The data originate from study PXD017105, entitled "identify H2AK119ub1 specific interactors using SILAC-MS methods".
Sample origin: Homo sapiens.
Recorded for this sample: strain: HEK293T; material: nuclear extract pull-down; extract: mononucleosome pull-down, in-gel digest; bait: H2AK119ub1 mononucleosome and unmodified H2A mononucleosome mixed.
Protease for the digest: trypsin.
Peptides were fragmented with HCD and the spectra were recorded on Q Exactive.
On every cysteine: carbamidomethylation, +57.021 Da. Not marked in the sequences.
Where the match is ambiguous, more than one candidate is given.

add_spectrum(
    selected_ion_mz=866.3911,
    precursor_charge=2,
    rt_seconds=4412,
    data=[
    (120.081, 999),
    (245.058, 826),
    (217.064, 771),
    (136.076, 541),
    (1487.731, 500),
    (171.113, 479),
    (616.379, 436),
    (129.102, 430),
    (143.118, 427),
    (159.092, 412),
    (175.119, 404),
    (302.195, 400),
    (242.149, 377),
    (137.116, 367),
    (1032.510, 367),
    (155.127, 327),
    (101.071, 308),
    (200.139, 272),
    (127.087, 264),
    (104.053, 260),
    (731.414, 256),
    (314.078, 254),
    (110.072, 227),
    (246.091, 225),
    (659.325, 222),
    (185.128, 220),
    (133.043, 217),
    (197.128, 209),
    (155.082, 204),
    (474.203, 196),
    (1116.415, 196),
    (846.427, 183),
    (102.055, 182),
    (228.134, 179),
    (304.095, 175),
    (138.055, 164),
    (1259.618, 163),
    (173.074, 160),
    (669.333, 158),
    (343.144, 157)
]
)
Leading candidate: M[Oxidation]D[Dehydrated]PMNIWDDIITNR
Assignment confidence: probable, 90%
Error: -4.6 ppm; Matched intensity: 38%; Bonds covered: 7 of 13; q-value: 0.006; Taxon: Homo sapiens; Observed mass: 1730.768 Da; Order not fixed by the main ion series: M1-D2, P3-M4, N5-I6, I10-N13
Explained peaks:
175.119	y1
616.379	y5
731.414	y6
846.427	y7
1032.510	y8
1259.618	y10
1487.731	y12
245.058	b2
1116.415	b9
217.064	a2
343.144	internal PMN
104.053	M immonium
159.092	W immonium